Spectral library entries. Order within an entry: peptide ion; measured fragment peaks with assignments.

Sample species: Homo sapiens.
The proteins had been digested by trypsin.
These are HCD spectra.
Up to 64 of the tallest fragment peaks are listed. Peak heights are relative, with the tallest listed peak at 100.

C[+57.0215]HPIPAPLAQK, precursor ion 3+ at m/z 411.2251
  101.071 [20] immonium Q
  102.055 [8]
  104.053 [11]
  110.071 [27] immonium H
  115.087 [9]
  120.081 [60]
  129.066 [6]
  129.102 [63] y(1)-H2O
  130.086 [17] y(1)-NH3
  136.076 [39]
  141.102 [14]
  147.113 [30] y(1)
  169.097 [10]
  175.119 [19]
  176.020 [13]
  183.076 [6]
  183.149 [31]
  186.123 [6]
  200.103 [11]
  201.123 [7]
  204.949 [16]
  207.112 [13]
  211.144 [24]
  221.103 [9]
  222.960 [13]
  223.107 [9]
  240.133 [12]
  240.622 [38]
  242.149 [8]
  249.098 [25]
  255.943 [9]
  257.160 [10] y(2)-H2O
  258.143 [15] y(2)-NH3
  273.954 [9]
  275.171 [13] y(2)
  278.676 [42] y(5)++
  281.070 [10]
  282.181 [15] int IPA
  289.150 [26]
  290.968 [48]
  298.097 [56] b(2)
  303.147 [20] b(5)++
  320.978 [15]
  346.208 [33] y(3)
  359.203 [12]
  365.191 [9]
  369.936 [6]
  388.228 [8]
  395.148 [16] b(3)
  459.294 [20] y(4)
  479.606 [9]
  480.234 [17]
  489.942 [6]
  490.230 [6]
  497.282 [6]
  508.233 [100] b(4)
  516.343 [6]
  534.251 [6]
  539.317 [6] y(5)-NH3
  556.345 [69] y(5)
  571.342 [9]
  606.331 [7]
  627.376 [8] y(6)
  676.320 [17] b(6)
Est. probability: 99%

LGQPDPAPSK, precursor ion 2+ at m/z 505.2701
  110.071 [6]
  129.066 [3]
  129.102 [37] y(1)-H2O
  130.086 [4] y(1)-NH3
  141.103 [3] int PA-CO
  143.118 [5] a(2)
  147.113 [9] y(1)
  158.093 [3] int GQ-CO
  169.061 [3]
  169.098 [5] int PA
  171.113 [17] b(2)
  175.119 [21]
  181.097 [2]
  185.092 [6] int PS
  186.087 [6] int GQ
  188.140 [14]
  195.088 [2]
  197.129 [3]
  209.092 [4]
  213.087 [14] int PD
  215.139 [5]
  216.134 [2] y(2)-H2O
  234.145 [8] y(2)
  242.186 [3]
  271.177 [9] a(3)
  276.146 [18]
  284.124 [2] int DPA
  299.172 [18] b(3)
  310.141 [4] int PDP
  312.179 [7]
  313.187 [9] y(3)-H2O
  323.136 [3]
  324.118 [3]
  331.198 [85] y(3)
  333.688 [2]
  353.182 [7] int PAPS
  356.187 [7] y(7)++
  381.177 [18] int PDPA
  402.235 [8] y(4)
  411.211 [11] y(8)-H2O++
  421.171 [4]
  478.232 [2] int PDPAP
  481.278 [3] y(5)-H2O
  487.236 [2]
  491.225 [3]
  499.288 [100] y(5)
  521.248 [2]
  538.273 [28]
  614.314 [9] y(6)
  666.367 [2]
  677.344 [2]
  693.361 [3] y(7)-H2O
  706.352 [2]
  710.394 [2]
  711.367 [66] y(7)
  716.352 [2]
  734.368 [9]
  765.378 [3]
  822.398 [5] y(8)-NH3
  835.387 [2]
  861.409 [2]
  872.451 [3]
  879.424 [5] y(9)-NH3
  896.448 [13] y(9)
Est. probability: 99%

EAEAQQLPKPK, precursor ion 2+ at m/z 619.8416
  110.071 [6]
  129.102 [21] y(1)-H2O
  130.050 [6]
  130.087 [4] y(1)-NH3
  147.113 [13] y(1)
  155.082 [25]
  173.092 [36] a(2)
  175.119 [6]
  183.077 [35] b(2)-H2O
  195.088 [4]
  200.103 [11] int AQ
  201.087 [42] b(2)
  212.103 [5]
  226.155 [75] y(2)-H2O
  240.098 [6]
  242.151 [3] int QL
  244.093 [5]
  244.166 [100] y(2)
  257.125 [10] int QQ
  284.124 [12]
  311.135 [11] int EAQ-H2O
  312.119 [36] b(3)-H2O
  328.161 [11] int AQQ
  329.145 [5] int EAQ
  330.130 [20] b(3)
  337.152 [3]
  339.240 [7] int LPK
  355.161 [4]
  358.209 [17]
  365.146 [4]
  372.261 [11] y(3)
  383.155 [13] b(4)-H2O
  400.180 [5] int AEAQ
  401.165 [5] b(4)
  455.280 [5] y(8)++
  457.205 [4] int EAQQ
  469.314 [74] y(4)
  506.280 [4]
  511.215 [8] b(5)-H2O
  528.243 [3]
  529.226 [3] b(5)
  535.263 [10]
  555.316 [6] y(10)++
  563.257 [10]
  570.289 [4]
  575.259 [5]
  576.292 [3]
  582.398 [24] y(5)
  592.285 [46]
  601.318 [11]
  603.254 [9]
  639.278 [4] b(6)-H2O
  692.447 [6]
  693.430 [11] y(6)-NH3
  710.457 [26] y(6)
  746.431 [3]
  792.381 [4]
  796.359 [4]
  820.505 [4]
  821.490 [15] y(7)-NH3
  838.515 [15] y(7)
  909.552 [28] y(8)
  1000.464 [5]
  1038.594 [13] y(9)
Est. probability: 99%

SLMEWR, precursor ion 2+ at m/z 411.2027
  120.081 [8]
  128.108 [3]
  129.103 [10]
  130.087 [3]
  147.113 [4]
  158.093 [2] y(1)-NH3
  159.092 [3] immonium W
  169.134 [2]
  173.129 [92] a(2)
  175.120 [9] y(1)
  201.124 [16] b(2)
  217.135 [4]
  221.128 [2]
  233.095 [2] int ME-CO
  233.166 [9]
  245.129 [2]
  253.141 [2]
  261.090 [3] int ME
  261.159 [2]
  287.142 [2]
  289.188 [1]
  294.181 [2]
  295.013 [2]
  305.993 [4]
  311.145 [2] y(4)++
  327.079 [6]
  344.172 [6] y(2)-NH3
  361.199 [36] y(2)
  369.126 [7]
  391.235 [10]
  455.207 [2]
  472.232 [3] y(3)-H2O
  490.242 [24] y(3)
  604.257 [3] y(4)-NH3
  621.283 [100] y(4)
  664.862 [2]
  734.365 [3] y(5)
Est. probability: 99%

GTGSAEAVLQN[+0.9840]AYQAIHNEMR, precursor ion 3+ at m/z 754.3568
  101.071 [16] immonium Q
  102.055 [14] immonium E
  110.071 [17] immonium H
  113.070 [11]
  120.081 [100]
  129.102 [37]
  130.064 [14]
  131.081 [22] a(2)
  136.075 [85] immonium Y
  141.065 [15] b(2)-H2O
  143.117 [11] int AV-CO
  147.112 [16]
  159.076 [34] b(2)
  159.091 [13]
  171.112 [20] int AV
  171.149 [17]
  173.128 [44]
  175.118 [33] y(1)
  185.164 [12]
  198.086 [28] b(3)-H2O
  201.086 [24] int AE
  201.123 [28]
  219.111 [13]
  231.111 [10]
  242.148 [18] int LQ
  249.122 [13]
  267.113 [14]
  272.123 [13] int AEA
  292.128 [12] int YQ
  300.154 [10] int EAV
  306.158 [23] y(2)
  338.144 [14]
  356.157 [16] b(5)-H2O
  357.177 [18] int LQN[+0.9840]
  364.184 [13]
  373.147 [17]
  398.166 [10]
  485.197 [11] b(6)-H2O
  549.241 [31] y(4)
  556.234 [10] b(7)-H2O
  616.792 [10] y(10)++
  674.312 [16] y(11)++
  686.301 [63] y(5)
  727.361 [23]
  729.349 [15]
  729.826 [25] y(12)-NH3++
  738.340 [20] y(12)++
  794.878 [45] y(13)++
  799.385 [28] y(6)
  844.412 [20] y(14)++
  870.419 [37] y(7)
  879.937 [23] y(15)++
  900.945 [17]
  901.435 [10]
  944.446 [15] y(16)++
  998.471 [29] y(8)
  1052.497 [13]
  1079.467 [10]
  1161.545 [28] y(9)
  1216.521 [14]
  1232.581 [17] y(10)
  1347.608 [24] y(11)
  1348.593 [13]
  1475.631 [11]
Est. probability: 99%